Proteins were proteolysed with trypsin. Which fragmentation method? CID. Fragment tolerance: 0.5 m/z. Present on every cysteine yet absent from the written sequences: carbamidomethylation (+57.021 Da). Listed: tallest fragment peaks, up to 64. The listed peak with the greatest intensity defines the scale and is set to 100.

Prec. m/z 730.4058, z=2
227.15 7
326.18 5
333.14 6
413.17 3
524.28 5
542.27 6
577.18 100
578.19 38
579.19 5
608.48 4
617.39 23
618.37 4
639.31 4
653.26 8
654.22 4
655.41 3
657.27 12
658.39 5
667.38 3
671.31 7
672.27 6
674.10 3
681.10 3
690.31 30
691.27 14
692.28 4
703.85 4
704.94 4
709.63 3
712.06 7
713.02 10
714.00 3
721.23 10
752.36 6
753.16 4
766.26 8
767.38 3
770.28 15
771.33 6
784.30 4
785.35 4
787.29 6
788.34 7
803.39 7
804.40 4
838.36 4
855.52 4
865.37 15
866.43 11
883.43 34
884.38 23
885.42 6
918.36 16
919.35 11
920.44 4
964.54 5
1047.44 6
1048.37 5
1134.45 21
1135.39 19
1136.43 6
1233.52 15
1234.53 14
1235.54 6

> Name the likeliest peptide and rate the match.
LLVSEDLLPFGEK [confident]

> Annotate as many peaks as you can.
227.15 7 b2
326.18 5 b3
333.14 6 y3
413.17 3 b4
524.28 5 unknown
542.27 6 b5
577.18 100 y5
578.19 38 y5 isotope
579.19 5 unknown
608.48 4 unknown
617.39 23 y11++
618.37 4 unknown
639.31 4 b6-H2O
653.26 8 unknown
654.22 4 unknown
655.41 3 unknown
657.27 12 b6
658.39 5 b6 isotope
667.38 3 unknown
671.31 7 unknown
672.27 6 unknown
674.10 3 unknown
681.10 3 unknown
690.31 30 y6
691.27 14 y6 isotope
692.28 4 unknown
703.85 4 unknown
704.94 4 unknown
709.63 3 unknown
712.06 7 unknown
713.02 10 unknown
714.00 3 unknown
721.23 10 precursor-H2O++
752.36 6 b7-H2O
753.16 4 unknown
766.26 8 unknown
767.38 3 unknown
770.28 15 b7
771.33 6 b7 isotope
784.30 4 unknown
785.35 4 unknown
787.29 6 unknown
788.34 7 unknown
803.39 7 y7
804.40 4 y7 isotope
838.36 4 unknown
855.52 4 unknown
865.37 15 b8-H2O
866.43 11 b8-H2O isotope
883.43 34 b8
884.38 23 b8 isotope
885.42 6 unknown
918.36 16 y8
919.35 11 y8 isotope
920.44 4 unknown
964.54 5 unknown
1047.44 6 y9
1048.37 5 unknown
1134.45 21 y10
1135.39 19 unknown
1136.43 6 unknown
1233.52 15 y11
1234.53 14 y11 isotope
1235.54 6 unknown

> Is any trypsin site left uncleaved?
None present.

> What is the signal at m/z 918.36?
What appears at m/z 918.36 is y8, namely the last 8 residues (DLLPFGEK), charge 1+.